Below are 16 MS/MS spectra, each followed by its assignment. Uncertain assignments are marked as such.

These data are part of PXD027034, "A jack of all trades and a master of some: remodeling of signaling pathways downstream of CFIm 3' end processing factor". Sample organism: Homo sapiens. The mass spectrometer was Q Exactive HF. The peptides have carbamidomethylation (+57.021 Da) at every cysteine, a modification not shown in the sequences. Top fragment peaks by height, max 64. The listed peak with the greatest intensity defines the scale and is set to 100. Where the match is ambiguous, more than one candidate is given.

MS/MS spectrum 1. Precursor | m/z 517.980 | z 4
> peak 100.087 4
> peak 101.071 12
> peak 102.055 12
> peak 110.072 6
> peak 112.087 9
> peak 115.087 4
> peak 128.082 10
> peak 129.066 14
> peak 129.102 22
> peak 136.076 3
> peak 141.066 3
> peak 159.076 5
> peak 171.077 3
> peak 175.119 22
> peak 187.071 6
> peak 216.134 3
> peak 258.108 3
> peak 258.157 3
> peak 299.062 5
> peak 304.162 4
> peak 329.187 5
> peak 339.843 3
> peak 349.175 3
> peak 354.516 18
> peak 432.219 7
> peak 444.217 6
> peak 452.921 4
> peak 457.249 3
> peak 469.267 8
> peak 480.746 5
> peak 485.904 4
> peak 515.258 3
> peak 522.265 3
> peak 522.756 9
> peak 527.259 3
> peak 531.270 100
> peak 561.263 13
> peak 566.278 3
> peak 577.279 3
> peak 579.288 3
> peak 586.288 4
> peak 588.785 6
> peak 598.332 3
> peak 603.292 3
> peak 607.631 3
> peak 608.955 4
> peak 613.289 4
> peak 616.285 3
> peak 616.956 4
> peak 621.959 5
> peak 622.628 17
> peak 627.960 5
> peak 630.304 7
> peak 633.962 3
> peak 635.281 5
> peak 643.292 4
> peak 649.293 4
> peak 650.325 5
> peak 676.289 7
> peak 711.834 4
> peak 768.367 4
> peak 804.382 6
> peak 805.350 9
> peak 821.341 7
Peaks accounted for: -
Candidate sequences: none found

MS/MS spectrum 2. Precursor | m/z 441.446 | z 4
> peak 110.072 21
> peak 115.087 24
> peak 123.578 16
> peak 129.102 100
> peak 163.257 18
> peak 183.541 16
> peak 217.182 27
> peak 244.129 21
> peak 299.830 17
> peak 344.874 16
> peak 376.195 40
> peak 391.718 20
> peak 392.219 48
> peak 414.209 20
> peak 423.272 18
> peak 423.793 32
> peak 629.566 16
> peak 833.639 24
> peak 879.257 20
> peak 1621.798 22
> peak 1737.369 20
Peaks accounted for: -
Candidate sequences: not identified

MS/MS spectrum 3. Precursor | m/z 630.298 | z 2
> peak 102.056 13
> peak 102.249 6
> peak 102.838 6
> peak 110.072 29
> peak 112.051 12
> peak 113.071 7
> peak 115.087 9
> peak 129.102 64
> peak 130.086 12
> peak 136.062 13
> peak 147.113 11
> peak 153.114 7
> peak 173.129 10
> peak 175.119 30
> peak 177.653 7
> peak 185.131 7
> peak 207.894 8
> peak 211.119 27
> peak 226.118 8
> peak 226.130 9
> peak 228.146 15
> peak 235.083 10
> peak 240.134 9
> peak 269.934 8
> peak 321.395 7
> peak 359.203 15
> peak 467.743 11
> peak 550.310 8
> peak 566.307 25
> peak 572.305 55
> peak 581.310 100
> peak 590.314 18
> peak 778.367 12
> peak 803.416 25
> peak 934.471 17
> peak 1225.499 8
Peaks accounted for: -
Candidate sequences: no reliable match

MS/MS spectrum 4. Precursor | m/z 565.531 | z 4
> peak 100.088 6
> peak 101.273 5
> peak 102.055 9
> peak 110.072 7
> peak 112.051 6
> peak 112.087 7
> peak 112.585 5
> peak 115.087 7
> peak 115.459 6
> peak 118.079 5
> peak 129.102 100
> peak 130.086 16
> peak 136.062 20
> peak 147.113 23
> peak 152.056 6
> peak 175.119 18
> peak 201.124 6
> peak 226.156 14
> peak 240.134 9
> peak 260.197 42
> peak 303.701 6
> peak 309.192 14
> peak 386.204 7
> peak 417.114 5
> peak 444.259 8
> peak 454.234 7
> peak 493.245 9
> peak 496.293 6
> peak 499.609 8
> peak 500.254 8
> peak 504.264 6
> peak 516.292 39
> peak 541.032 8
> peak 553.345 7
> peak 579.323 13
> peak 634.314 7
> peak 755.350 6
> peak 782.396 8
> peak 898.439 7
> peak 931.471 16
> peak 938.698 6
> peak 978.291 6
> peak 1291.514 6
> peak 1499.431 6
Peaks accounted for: -
Candidate sequences: unassigned

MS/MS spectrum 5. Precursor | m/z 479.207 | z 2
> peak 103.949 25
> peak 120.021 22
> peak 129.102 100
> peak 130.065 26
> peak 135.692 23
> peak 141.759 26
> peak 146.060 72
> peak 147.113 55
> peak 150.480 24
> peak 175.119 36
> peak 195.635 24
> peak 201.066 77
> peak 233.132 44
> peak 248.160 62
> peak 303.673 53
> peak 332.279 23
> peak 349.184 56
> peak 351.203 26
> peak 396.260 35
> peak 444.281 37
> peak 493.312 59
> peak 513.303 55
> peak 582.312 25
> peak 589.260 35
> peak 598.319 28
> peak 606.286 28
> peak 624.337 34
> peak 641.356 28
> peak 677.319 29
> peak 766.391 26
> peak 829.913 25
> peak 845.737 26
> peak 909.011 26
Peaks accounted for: -
Candidate sequences: unknown

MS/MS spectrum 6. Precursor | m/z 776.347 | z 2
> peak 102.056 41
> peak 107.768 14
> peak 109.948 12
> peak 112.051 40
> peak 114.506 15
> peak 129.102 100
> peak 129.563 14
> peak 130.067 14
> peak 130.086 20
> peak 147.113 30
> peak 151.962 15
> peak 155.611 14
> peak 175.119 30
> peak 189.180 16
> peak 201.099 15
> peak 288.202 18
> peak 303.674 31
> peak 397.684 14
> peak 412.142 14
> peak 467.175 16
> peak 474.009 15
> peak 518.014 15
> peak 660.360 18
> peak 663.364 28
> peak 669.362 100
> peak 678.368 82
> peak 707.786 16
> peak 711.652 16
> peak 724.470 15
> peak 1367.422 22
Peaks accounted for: -
Candidate sequences: no confident match

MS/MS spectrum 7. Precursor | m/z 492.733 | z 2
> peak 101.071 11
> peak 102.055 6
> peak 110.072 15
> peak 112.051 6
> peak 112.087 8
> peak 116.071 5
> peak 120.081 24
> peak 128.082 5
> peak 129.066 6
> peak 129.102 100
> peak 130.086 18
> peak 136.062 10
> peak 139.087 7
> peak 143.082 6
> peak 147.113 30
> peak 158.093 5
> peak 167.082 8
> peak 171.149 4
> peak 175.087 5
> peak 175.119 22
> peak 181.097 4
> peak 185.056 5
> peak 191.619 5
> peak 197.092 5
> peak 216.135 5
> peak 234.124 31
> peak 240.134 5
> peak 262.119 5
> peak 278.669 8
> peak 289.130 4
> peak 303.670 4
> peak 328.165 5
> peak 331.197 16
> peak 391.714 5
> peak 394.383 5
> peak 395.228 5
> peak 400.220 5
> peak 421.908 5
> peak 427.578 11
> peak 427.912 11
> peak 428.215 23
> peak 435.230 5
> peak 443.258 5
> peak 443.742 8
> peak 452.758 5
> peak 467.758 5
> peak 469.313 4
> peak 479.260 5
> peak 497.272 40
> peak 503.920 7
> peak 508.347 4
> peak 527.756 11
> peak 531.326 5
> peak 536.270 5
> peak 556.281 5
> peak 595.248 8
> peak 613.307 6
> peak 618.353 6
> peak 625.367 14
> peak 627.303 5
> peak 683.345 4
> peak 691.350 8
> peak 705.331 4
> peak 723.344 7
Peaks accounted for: 147.11 (y1), 331.20 (y3), 595.25 (y5), 723.34 (y6), 262.12 (b2), 129.10 (y1-H2O), 130.09 (y1-NH3), 216.14 (y2-H2O), 400.22 (y4-H3PO4), 497.27 (y5-H3PO4), 625.37 (y6-H3PO4), 705.33 (y6-H2O), 234.12 (a2), 443.74 (precursor-H3PO4^2), 120.08 (Imm-F)
Candidate sequences: {"NFKPS(ph)PSK": "98%"}
Monoisotopic mass: 983.4477 Da
Bonds covered: 4 of 7
Protein: Fanconi anemia group J protein (BRIP1, Q9BX63)
Location: 1233-1240

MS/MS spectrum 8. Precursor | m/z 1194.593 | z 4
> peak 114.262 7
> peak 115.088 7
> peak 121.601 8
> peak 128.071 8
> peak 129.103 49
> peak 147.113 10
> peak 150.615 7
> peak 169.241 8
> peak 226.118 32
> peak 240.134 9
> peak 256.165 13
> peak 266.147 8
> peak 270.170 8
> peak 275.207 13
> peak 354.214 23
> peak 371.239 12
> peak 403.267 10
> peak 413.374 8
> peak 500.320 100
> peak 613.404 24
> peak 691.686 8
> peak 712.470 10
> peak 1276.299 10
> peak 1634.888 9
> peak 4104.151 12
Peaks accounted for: -
Candidate sequences: unknown

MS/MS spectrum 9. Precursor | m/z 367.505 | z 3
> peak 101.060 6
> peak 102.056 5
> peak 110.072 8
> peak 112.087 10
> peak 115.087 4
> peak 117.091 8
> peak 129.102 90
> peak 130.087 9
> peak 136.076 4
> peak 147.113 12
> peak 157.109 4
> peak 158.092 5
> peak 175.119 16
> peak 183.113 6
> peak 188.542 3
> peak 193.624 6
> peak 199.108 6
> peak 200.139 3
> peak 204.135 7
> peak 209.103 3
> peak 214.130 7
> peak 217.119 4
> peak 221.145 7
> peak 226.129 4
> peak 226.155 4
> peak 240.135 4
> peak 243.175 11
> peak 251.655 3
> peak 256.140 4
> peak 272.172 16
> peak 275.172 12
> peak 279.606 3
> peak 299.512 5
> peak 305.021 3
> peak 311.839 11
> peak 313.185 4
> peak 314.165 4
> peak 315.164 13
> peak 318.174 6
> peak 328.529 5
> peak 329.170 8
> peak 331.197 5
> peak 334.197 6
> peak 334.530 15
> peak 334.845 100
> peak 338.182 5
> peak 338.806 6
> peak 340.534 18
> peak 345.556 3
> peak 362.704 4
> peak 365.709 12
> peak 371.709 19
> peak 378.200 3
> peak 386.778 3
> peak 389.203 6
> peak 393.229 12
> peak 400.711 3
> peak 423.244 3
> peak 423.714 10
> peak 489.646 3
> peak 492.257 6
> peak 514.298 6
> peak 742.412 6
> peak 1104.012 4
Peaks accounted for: -
Candidate sequences: no peptide assigned

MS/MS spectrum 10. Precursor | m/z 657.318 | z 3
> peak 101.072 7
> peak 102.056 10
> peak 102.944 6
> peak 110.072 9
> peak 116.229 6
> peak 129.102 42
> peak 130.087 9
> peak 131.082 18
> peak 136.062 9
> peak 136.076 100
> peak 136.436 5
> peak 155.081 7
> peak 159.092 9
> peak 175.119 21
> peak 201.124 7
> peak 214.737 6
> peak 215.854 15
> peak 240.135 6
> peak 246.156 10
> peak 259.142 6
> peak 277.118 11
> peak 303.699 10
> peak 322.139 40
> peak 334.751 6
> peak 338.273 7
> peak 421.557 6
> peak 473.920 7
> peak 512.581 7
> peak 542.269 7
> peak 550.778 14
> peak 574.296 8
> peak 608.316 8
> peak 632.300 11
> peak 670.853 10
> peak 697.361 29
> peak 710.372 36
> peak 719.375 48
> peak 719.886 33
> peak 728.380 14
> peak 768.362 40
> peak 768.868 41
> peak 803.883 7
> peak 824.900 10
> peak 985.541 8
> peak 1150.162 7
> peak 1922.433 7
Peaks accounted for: -
Candidate sequences: none found

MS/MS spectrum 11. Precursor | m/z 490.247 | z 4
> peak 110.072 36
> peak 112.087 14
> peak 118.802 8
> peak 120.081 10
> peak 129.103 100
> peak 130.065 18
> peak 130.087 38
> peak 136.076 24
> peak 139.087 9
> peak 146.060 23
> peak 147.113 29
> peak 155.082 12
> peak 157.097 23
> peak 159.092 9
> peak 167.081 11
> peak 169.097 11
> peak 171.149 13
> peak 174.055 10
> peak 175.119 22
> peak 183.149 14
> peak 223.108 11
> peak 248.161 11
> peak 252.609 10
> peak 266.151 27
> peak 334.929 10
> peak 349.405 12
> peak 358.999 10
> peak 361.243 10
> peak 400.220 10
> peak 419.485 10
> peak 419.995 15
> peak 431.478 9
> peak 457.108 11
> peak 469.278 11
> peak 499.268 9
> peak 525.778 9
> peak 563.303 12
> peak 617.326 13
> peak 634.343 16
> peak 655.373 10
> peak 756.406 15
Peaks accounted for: -
Candidate sequences: no reliable match

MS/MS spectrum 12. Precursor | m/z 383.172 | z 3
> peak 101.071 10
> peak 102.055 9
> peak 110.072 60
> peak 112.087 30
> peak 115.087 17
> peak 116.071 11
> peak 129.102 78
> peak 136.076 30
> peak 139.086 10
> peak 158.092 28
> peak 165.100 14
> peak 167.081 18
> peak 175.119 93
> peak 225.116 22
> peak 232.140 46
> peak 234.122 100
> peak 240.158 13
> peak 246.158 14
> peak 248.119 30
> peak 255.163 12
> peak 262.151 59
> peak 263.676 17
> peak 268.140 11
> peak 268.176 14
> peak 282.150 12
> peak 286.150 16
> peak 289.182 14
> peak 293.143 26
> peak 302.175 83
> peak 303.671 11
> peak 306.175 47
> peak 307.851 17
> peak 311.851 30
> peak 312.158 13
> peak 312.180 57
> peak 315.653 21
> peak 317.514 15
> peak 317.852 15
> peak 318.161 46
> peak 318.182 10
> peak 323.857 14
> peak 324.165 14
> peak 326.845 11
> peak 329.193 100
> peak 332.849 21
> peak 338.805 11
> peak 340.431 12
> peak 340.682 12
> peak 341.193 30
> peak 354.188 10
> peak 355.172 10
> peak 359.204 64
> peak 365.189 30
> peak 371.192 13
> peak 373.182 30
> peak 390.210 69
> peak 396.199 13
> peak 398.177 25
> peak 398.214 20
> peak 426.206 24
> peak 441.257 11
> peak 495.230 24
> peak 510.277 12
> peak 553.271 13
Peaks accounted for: 175.12 (y1), 232.14 (y2), 329.19 (y3), 165.10 (y3^2), 158.09 (y1-NH3), 312.16 (y3-NH3), 398.21 (y4-H3PO4), 268.18 (b2-NH3), 441.26 (b4-H3PO4), 318.16 (b5-NH3^2), 112.09 (Imm-R-NH3)
Candidate sequences: {"KRSS(ph)LS(ph)PGR": "70%", "KRS(ph)SLS(ph)PGR": "25%"}
The site of the modification is ambiguous.
Protein: Probable ATP-dependent RNA helicase DDX23 (DDX23, Q9BUQ8)
Location: 104-112

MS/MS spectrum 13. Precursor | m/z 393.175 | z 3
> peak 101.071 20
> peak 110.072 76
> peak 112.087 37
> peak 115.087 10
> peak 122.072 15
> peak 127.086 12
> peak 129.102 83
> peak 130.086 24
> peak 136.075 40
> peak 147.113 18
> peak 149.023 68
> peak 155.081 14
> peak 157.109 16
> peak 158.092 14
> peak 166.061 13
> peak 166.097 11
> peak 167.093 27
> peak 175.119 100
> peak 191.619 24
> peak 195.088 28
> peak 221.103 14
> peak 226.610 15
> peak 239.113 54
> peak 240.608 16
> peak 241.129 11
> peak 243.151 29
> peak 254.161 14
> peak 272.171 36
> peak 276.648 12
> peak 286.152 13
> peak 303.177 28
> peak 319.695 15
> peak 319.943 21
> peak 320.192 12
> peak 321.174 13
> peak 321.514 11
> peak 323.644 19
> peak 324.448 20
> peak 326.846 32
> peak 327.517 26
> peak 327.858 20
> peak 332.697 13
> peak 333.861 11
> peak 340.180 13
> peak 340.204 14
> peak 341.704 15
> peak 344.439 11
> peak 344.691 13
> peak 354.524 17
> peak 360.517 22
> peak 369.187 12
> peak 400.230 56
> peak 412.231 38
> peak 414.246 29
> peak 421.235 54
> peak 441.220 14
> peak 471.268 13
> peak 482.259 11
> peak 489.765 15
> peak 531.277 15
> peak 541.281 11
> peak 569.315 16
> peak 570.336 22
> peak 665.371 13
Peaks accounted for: -
Candidate sequences: no reliable match

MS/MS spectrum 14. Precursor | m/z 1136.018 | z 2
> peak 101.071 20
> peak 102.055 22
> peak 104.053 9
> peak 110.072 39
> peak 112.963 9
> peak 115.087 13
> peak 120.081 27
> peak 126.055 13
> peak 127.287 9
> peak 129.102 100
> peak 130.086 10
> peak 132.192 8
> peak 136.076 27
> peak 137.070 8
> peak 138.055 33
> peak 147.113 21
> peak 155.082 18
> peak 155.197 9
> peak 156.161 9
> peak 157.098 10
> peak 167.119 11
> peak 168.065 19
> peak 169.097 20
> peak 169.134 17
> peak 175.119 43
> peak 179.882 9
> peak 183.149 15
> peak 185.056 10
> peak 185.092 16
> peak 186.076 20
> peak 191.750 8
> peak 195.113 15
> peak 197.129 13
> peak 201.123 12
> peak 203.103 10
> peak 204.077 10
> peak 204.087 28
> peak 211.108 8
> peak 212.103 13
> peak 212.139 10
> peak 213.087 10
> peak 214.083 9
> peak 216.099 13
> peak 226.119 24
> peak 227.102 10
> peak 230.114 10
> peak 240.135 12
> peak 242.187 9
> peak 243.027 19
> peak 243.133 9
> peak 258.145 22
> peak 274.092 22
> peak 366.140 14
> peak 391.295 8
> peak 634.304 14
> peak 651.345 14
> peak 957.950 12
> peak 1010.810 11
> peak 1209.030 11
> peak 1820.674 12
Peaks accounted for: -
Candidate sequences: none found

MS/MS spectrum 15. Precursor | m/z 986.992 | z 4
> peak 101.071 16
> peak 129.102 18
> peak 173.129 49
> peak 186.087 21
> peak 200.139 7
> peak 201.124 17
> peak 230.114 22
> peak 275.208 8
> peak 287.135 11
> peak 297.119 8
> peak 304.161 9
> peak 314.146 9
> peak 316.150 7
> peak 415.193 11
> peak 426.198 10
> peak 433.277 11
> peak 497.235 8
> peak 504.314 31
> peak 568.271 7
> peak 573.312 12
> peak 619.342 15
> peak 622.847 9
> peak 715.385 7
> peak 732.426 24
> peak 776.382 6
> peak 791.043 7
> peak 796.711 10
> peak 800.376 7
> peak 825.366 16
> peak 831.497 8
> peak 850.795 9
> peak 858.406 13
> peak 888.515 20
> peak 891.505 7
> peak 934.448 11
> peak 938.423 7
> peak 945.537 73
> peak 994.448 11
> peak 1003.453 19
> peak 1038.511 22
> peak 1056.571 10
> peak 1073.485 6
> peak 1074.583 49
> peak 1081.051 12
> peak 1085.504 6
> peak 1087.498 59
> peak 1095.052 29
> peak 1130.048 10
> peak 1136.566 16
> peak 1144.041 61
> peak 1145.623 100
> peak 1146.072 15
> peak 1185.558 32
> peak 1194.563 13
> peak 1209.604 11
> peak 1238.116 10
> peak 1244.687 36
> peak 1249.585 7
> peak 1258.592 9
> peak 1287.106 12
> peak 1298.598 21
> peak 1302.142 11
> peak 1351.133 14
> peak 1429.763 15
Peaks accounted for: 275.21 (y2), 433.28 (y4), 504.31 (y5), 619.34 (y6), 732.43 (y7), 831.50 (y8), 888.52 (y9), 945.54 (y10), 1074.58 (y11), 1145.62 (y12), 573.31 (y12^2), 1244.69 (y13), 622.85 (y13^2), 1429.76 (y15), 715.39 (y15^2), 201.12 (b2), 316.15 (b3), 800.38 (b9), 1073.49 (b12), 825.37 (b16^2), 1003.45 (b20^2), 1087.50 (b22^2), 1144.04 (b23^2), 1194.56 (b24^2), 796.71 (b24^3), 1258.59 (b25^2), 1287.11 (b26^2), 858.41 (b26^3), 1351.13 (b27^2), 129.10 (y1-H2O), 1056.57 (y11-H2O), 426.20 (b5-H2O), 497.24 (b6-H2O), 568.27 (b7-H2O), 1298.60 (b14-H3PO4), 776.38 (b16-H3PO4^2), 994.45 (b20-H2O^2), 1038.51 (b22-H3PO4^2), 1095.05 (b23-H3PO4^2), 1185.56 (b24-H2O^2), 1209.60 (b25-H3PO4^2), 1249.59 (b25-H2O^2), 1238.12 (b26-H3PO4^2), 1302.14 (b27-H3PO4^2), 173.13 (a2), 186.09 (int QG), 200.14 (int AK), 230.11 (int TQ), 287.14 (int TQG), 314.15 (int QGQ), 415.19 (int TQGQ), 101.07 (Imm-Q)
Candidate sequences: {"SLDGAAAVDSADRS(ph)PRPTSAPAITQGQVAEGGVLDASAKK": "85%", "SLDGAAAVDS(ph)ADRSPRPTSAPAITQGQVAEGGVLDASAKK": "10%"}
The site of the modification is ambiguous.
Monoisotopic mass: 3943.9277 Da
Bonds covered: 22 of 39
Protein: Protein 4.1 (EPB41, P11171)
Location: 542-581

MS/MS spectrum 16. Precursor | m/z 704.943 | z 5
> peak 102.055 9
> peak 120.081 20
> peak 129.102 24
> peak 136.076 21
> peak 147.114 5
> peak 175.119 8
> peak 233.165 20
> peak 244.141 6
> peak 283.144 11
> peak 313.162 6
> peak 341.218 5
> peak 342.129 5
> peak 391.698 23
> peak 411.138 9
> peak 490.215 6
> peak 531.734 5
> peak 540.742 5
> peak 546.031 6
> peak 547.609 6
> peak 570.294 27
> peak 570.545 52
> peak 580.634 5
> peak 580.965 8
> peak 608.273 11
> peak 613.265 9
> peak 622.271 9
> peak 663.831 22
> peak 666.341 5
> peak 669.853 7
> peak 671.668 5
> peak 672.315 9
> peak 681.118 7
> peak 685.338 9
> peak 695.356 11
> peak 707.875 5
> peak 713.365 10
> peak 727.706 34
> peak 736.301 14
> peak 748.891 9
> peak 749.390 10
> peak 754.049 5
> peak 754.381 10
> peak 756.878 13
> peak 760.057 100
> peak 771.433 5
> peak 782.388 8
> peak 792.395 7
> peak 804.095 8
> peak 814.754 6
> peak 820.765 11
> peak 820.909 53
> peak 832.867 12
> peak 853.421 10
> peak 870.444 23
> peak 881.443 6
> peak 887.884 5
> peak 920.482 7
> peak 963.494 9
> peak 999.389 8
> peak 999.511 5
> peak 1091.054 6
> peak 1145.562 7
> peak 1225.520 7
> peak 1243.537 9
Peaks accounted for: 175.12 (y1), 685.34 (y8), 782.39 (y9), 391.70 (y9^2), 663.83 (y14^2), 713.37 (y15^2), 756.88 (y16^2), 792.40 (y17^2), 820.91 (y18^2), 547.61 (y18^3), 870.44 (y19^2), 580.63 (y19^3), 963.49 (y21^2), 666.34 (y22^3), 695.36 (y23^3), 1091.05 (y24^2), 727.71 (y24^3), 760.06 (y25^3), 244.14 (b2), 411.14 (b3), 736.30 (b6), 490.22 (b8^2), 540.74 (b9^2), 1243.54 (b10), 622.27 (b10^2), 313.16 (b3-H3PO4), 881.44 (b8-H3PO4), 531.73 (b9-H2O^2), 1145.56 (b10-H3PO4), 1225.52 (b10-H2O), 613.27 (b10-H2O^2), 832.87 (b15-H2O^2), 136.08 (Imm-Y), 580.97 (y19^3 M+1)
Candidate sequences: {"SRS(ph)PLDKDTYPPSASVVGASVGGHRHPPGGGGGQR": "98%"}
Monoisotopic mass: 3519.6757 Da
Bonds covered: 19 of 34
Protein: RNA-binding protein 15 (RBM15, Q96T37)
Location: 257-291